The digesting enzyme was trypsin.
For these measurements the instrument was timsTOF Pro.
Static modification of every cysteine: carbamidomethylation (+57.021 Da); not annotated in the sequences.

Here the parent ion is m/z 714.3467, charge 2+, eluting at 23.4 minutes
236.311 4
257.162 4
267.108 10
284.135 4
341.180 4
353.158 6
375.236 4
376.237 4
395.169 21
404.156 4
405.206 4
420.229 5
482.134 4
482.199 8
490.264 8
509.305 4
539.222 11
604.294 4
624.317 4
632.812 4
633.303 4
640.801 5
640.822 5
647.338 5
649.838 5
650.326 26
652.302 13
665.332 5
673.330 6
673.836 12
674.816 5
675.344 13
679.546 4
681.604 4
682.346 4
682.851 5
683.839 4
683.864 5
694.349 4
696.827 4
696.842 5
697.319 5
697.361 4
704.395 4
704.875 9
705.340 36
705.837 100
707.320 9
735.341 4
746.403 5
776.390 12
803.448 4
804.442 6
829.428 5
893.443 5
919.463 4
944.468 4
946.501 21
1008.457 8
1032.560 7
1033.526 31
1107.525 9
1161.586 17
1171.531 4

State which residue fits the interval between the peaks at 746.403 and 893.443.
Spacing 147.040 -> methionine (M) with oxidation, residue mass 147.035.

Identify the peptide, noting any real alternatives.
- QKYDM(ox)VELTER [0.99]

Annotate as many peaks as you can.
405.206 -> y3 +TER, 647.338 -> y5 +EL, 746.403 -> y6 +V, 893.443 -> y7 +M(ox), 1008.457 -> y8 +D, 1171.531 -> y9 +Y, 650.326 -> y10(2+) +K, 257.162 -> b2 +QK, 420.229 -> b3 +Y, 944.468 -> y8-CH4SO, 682.346 -> p-CH4SO(2+), 705.340 -> p-H2O(2+), 705.837 -> p-NH3(2+), 682.851 -> p-CH4SO(2+) iso1